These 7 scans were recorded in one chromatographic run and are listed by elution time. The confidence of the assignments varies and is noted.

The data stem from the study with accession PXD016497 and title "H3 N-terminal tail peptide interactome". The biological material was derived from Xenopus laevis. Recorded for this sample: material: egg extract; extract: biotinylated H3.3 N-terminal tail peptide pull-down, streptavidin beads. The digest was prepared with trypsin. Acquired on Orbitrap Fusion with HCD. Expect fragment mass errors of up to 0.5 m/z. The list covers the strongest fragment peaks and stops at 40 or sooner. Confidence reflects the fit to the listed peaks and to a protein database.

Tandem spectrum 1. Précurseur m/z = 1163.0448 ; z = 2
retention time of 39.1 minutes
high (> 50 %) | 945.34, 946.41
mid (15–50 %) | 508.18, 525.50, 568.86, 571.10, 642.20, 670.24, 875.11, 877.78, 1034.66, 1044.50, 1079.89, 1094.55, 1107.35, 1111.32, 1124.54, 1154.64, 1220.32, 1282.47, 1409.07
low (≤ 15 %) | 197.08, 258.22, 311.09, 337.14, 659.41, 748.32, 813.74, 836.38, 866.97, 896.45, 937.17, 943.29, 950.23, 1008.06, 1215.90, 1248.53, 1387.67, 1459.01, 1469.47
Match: QEPVAN[Deamidated]GAGNGDAVVPTNEEVEK
Assignment confidence: very low
Other contenders: QEPVANGAGN[Deamidated]GDAVVPTNEEVEK [very low]; QEPVANGAGNGDAVVPTN[Deamidated]EEVEK [very low]
Ions assigned for the leading candidate: y8 at 945.34, y9 at 1044.50, y21++ at 1034.66, b12 at 1111.32, b3-H2O at 337.14, b5-NH3 at 508.18, b2 or y2-H2O at 258.22, y8 M+1 at 946.41

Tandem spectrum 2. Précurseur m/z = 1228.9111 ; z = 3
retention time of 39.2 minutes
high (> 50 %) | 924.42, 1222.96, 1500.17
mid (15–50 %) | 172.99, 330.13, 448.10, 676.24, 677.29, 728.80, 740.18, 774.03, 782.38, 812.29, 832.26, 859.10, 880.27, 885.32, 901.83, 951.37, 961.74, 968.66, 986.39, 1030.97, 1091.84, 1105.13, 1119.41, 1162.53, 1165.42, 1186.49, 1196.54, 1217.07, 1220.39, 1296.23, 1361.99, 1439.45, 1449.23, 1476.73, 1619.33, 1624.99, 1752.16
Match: AEETAALSTEKTEDTSTAPSTSAEKADGIDIDTEAK with an M+1 precursor
Assignment confidence: high
Calculated monoisotopic mass: 3682.7069 Da
Explained intensity: 36%
Order not shown by the fragments: A1-E3, T4-L7, S8-E13, T15-A18, P19-D27, G28-D30, I31-D32, T33-K36
Ions assigned: y4 at 448.10, y6 at 676.24, y9 at 961.74, y18++ at 924.42, y23++ at 1162.53, y29++ at 1500.17, b3 at 330.13, b14 at 1476.73, b27++ at 1361.99, a2 at 172.99, y19-H2O++ or y19-NH3++ at 951.37, parent-H2O+++ at 1222.96

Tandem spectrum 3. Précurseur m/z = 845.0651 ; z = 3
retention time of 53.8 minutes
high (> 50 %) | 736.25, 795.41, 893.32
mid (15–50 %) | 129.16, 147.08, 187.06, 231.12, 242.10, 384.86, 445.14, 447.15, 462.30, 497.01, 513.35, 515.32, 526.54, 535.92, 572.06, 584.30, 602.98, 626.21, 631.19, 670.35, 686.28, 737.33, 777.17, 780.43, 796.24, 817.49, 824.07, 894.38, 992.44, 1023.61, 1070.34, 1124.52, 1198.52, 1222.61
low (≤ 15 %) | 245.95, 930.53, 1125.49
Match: IQQSDNPTGEQITEVPNS[Phospho]PATVK
Assignment confidence: very high
Calculated monoisotopic mass: 2532.1745 Da
Explained intensity: 53%
Order not shown by the fragments: I1-Q2, Q3-D5, P7-E10, T13-E14, P16-S18, P19-T21
Ions assigned: y1 at 147.08, y2 at 245.95, y5 at 515.32, y8 at 893.32, y8++ at 447.15, y9 at 992.44, y11 at 1222.61, b2 at 242.10, b5 at 572.06, b6 at 686.28, b10 at 1070.34, b10++ at 535.92, b11 at 1198.52, y1-H2O at 129.16, y6-H3PO4 at 584.30, y8-H3PO4 at 795.41, y10-H3PO4 at 1023.61, y11-H3PO4 at 1124.52, y8 M+1 at 894.38, y11-H3PO4 M+1 at 1125.49

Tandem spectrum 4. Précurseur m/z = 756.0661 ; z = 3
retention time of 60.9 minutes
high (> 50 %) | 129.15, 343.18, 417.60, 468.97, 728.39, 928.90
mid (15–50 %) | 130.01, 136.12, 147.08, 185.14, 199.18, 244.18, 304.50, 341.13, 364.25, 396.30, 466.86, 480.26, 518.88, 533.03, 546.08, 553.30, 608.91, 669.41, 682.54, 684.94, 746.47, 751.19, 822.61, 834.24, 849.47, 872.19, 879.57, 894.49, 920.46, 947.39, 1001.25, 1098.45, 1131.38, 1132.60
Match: LLHYLGHVMVNGPTT[Phospho]PIPVK
Assignment confidence: moderate
Other contenders: LLHYLGHVMVNGPT[Phospho]TPIPVK [very low]
Ions assigned for the leading candidate: y1 at 147.08, y3 at 343.18, y5 at 553.30, y8++ at 466.86, b3 at 364.25, b9++ at 533.03, y1-H2O at 129.15, a2 at 199.18, a6 at 669.41, immonium Y at 136.12

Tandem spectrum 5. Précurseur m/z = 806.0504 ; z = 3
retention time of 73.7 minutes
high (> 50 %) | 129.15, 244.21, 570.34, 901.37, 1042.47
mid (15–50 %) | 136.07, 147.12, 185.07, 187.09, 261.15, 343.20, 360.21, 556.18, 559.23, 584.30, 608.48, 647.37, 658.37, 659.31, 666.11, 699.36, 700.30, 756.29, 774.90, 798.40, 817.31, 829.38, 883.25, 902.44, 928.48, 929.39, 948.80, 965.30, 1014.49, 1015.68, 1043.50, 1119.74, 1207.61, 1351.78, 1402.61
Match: VST[Phospho]PYKEETTDAICVDIQVPK
Assignment confidence: low
Other contenders: VSTPYKEET[Phospho]TDAICVDIQVPK [very low]; VSTPYKEETT[Phospho]DAICVDIQVPK [very low]; VSTPY[Phospho]KEETTDAICVDIQVPK [very low]
Ions assigned for the leading candidate: y1 at 147.12, y2 at 244.21, y3 at 343.20, y5 at 584.30, y6 at 699.36, y7 at 798.40, y8 at 901.37, y9 at 1014.49, b2 at 187.09, b6 at 756.29, b10++ at 608.48, b11++ at 666.11, y1-H2O at 129.15, b6-H3PO4 at 658.37, y13 or b12 at 1402.61, immonium Y at 136.07, y8 M+1 at 902.44

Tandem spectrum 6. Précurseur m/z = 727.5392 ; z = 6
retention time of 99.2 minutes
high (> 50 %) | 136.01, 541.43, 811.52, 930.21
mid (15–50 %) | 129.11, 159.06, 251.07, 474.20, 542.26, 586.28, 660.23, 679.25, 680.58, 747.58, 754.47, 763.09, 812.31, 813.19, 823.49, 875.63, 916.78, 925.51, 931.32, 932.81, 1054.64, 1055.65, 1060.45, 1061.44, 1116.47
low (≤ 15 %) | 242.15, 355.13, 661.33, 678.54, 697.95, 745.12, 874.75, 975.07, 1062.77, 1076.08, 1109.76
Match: LHEDFIWLHDSLIETEEYAGLIIPPAPAKPDFDGPREK with an M+1 precursor
Assignment confidence: low
Ions assigned: y5 at 586.28, y9 at 1060.45, y14++ at 763.09, y15++ at 811.52, b2 at 251.07, b14++ at 874.75, b15++ at 925.51, y1-H2O at 129.11, b8 or b17++ at 1054.64, immonium Y at 136.01, immonium W at 159.06, y9 M+1 at 1061.44

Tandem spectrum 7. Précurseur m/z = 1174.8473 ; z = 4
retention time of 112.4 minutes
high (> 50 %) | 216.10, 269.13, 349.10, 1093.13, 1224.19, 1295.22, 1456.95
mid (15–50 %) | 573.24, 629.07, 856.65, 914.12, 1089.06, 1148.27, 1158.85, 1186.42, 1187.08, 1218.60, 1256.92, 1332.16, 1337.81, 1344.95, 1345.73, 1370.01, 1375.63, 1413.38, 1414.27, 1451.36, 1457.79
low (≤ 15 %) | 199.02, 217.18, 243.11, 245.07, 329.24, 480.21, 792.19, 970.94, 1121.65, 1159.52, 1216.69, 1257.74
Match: TNIPFLQNVLNNNQFLHGTVDTQFIDENPDLFNLRPVQNR with an M+1 precursor
Assignment confidence: very low
Other contenders: TNIPFLQNVLNNNQFLHGTVDTQFIDENPDLFNLRPVQN[Deamidated]R [very low]; TNIPFLQNVLNNNQFLHGTVDTQFIDEN[Deamidated]PDLFNLRPVQNR [very low]; TNIPFLQNVLNNNQFLHGTVDTQFIDENPDLFN[Deamidated]LRPVQNR [very low]
Ions assigned for the leading candidate: y10++ at 629.07, y13++ at 792.19, y14++ at 856.65, y15++ at 914.12, y19++ at 1158.85, y23++ at 1344.95, y24++ at 1413.38, y29+++ at 1148.27, b2 at 216.10, b3 at 329.24, b5 at 573.24, b2-NH3 at 199.02